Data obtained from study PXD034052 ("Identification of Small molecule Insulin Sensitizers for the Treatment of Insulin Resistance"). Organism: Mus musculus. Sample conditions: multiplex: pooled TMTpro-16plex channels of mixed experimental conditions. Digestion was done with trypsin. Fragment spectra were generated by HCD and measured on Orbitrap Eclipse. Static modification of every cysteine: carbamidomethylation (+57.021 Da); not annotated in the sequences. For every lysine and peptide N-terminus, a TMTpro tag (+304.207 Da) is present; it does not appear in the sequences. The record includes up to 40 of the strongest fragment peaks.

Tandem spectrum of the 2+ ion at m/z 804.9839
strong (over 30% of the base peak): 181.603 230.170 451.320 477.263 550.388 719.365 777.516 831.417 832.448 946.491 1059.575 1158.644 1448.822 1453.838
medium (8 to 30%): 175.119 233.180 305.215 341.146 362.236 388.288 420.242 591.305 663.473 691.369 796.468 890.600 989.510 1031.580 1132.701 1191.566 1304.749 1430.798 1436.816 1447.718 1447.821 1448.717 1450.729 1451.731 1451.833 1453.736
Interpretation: GDNQLNLVK (99%)
Chemical formula: C58[13C]14H123N15[15N]4O21
Monoisotopic mass: 1607.9492 Da
Mass error: +2.5 ppm
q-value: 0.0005
Taxon: Mus musculus
Neutral mass: 1607.953 Da
Residues the ladder does not order: none
Peaks accounted for: 451.320 [y1 +K], 550.388 [y2 +V], 663.473 [y3 +L], 777.516 [y4 +N], 890.600 [y5 +L], 1132.701 [y7 +NQ], 362.236 [b1 +G], 477.263 [b2 +D], 591.305 [b3 +N], 719.365 [b4 +Q], 832.448 [b5 +L], 946.491 [b6 +N], 1059.575 [b7 +L], 1158.644 [b8 +V], 691.369 [a4], 1031.580 [a7], 796.468 [precursor-NH3++], 305.215 [tag ion]